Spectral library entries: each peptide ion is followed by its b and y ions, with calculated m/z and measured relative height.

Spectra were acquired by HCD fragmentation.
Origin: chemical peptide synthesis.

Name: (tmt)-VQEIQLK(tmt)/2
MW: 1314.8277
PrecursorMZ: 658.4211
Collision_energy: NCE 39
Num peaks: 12
329.239 95 b1
376.276 87 y1
457.297 48 b2
489.360 56 y2
586.340 100 b3
617.418 57 y3
699.424 49 b4
730.502 34 y4
827.482 49 b5
859.545 18 y5
940.567 17 b6
987.604 28 y6

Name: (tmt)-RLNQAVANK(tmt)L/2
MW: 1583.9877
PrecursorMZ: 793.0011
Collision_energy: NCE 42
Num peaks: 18
386.271 100 b1
489.360 49 y2
499.355 23 b2
548.825 9 b8++
603.403 54 y3
613.398 43 b3
674.440 89 y4
727.454 37 b9++
741.457 26 b4
773.508 34 y5
812.494 23 b5
844.545 34 y6
911.562 26 b6
972.604 17 y7
982.600 20 b7
1086.647 26 y8
1096.642 57 b8
1199.731 20 y9

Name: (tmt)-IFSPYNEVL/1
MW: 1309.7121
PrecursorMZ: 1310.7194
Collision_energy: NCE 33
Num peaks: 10
343.254 58 b1
490.323 68 b2
577.355 100 b3
674.407 2 b4
734.372 10 y6
821.404 2 y7
837.471 18 b5
951.514 27 b6
1080.556 57 b7
1179.625 24 b8

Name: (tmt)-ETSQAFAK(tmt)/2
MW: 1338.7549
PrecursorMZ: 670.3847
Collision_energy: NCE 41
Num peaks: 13
359.213 81 b1
376.276 100 y1
447.313 68 y2
460.260 27 b2
547.292 41 b3
594.381 71 y3
665.418 50 y4
675.351 91 b4
746.388 97 b5
880.509 41 y6
893.457 73 b6
964.494 31 b7
981.557 34 y7

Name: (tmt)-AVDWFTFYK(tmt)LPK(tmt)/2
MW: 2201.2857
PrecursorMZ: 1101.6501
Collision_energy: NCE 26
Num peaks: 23
301.207 8 b1
400.276 18 b2
473.328 100 y2
515.303 76 b3
586.413 24 y3
701.382 14 b4
751.463 9 y8++
808.948 9 b9++
844.502 30 y9++
848.450 17 b5
865.490 29 b10++
943.670 17 y4
949.498 11 b6
951.550 10 y11++
1096.567 7 b7
1106.734 15 y5
1253.802 8 y6
1259.630 12 b8
1354.850 8 y7
1616.888 9 b9
1687.998 15 y9
1729.972 25 b10
1803.025 6 y10

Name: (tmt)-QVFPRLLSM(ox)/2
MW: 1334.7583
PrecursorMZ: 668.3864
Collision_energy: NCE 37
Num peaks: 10
166.053 14 y1
253.085 21 y2
358.229 57 b1
429.263 29 b5++
457.297 50 b2
485.805 14 b6++
542.347 14 b7++
585.863 29 b8++
604.366 100 b3
978.544 7 y8

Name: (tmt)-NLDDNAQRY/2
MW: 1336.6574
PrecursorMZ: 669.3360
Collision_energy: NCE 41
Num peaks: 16
182.081 11 y1
338.182 8 y2
344.213 53 b1
457.297 30 b2
466.241 5 y3
537.278 9 y4
572.324 62 b3
578.799 5 b8++
651.321 89 y5
687.351 100 b4
766.348 49 y6
801.394 73 b5
872.431 29 b6
881.375 16 y7
994.459 11 y8
1000.490 19 b7

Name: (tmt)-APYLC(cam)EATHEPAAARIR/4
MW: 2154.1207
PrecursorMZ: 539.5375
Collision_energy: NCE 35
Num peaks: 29
175.119 10 y1
288.203 2 y2
301.207 30 b1
340.861 11 y9+++
374.544 5 y10+++
377.738 26 y7++
398.223 1 y11+++
441.237 1 y12+++
442.259 12 y8++
494.581 5 y13+++
510.789 24 y9++
561.323 100 b3
586.378 1 y5
596.831 36 y11++
618.981 2 y16+++
657.415 1 y6
661.352 29 y12++
674.407 42 b4
701.337 1 b10++
741.368 37 y13++
754.468 28 y7
797.910 7 y14++
834.438 8 b5
879.441 2 y15++
883.511 5 y8
963.481 6 b6
1020.570 1 y9
1034.518 4 b7
1135.566 2 b8

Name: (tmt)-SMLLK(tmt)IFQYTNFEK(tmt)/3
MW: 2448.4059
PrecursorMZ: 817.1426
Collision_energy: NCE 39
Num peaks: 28
317.202 30 b1
376.276 78 y1
448.243 35 b2
505.318 39 y2
516.338 100 b5++
561.327 39 b3
572.880 78 b6++
646.414 65 b7++
652.387 35 y3
674.411 30 b4
710.444 91 b8++
766.430 35 y4
791.975 30 b9++
842.499 17 b10++
867.477 48 y5
888.508 13 y10++
899.521 22 b11++
945.050 9 y11++
973.055 4 b12++
1001.593 9 y12++
1030.541 35 y6
1031.669 4 b5
1037.576 9 b13++
1067.113 4 y13++
1144.753 9 b6
1158.599 17 y7
1305.668 17 y8
1418.752 4 y9

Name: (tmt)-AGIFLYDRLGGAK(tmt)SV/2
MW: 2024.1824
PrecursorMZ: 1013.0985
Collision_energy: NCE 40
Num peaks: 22
301.207 52 b1
358.229 100 b2
471.313 86 b3
508.824 30 y8++
562.376 19 y3
583.332 6 b8++
618.381 77 b4
633.413 8 y4
690.435 10 y5
731.465 40 b5
747.456 31 y6
860.540 32 y7
894.529 13 b6
1009.556 41 b7
1016.641 54 y8
1131.668 6 y9
1165.657 7 b8
1278.741 5 b9
1294.732 9 y10
1407.816 6 y11
1554.884 12 y12
1724.990 8 y14

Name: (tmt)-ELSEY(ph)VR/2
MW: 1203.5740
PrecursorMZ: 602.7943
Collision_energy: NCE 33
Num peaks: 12
175.119 100 y1
274.187 10 y2
359.213 67 b1
472.297 42 b2
517.217 34 y3
559.329 18 b3
646.260 10 y4
688.371 75 b4
733.292 38 y5
846.376 42 y6
931.401 59 b5
1030.470 40 b6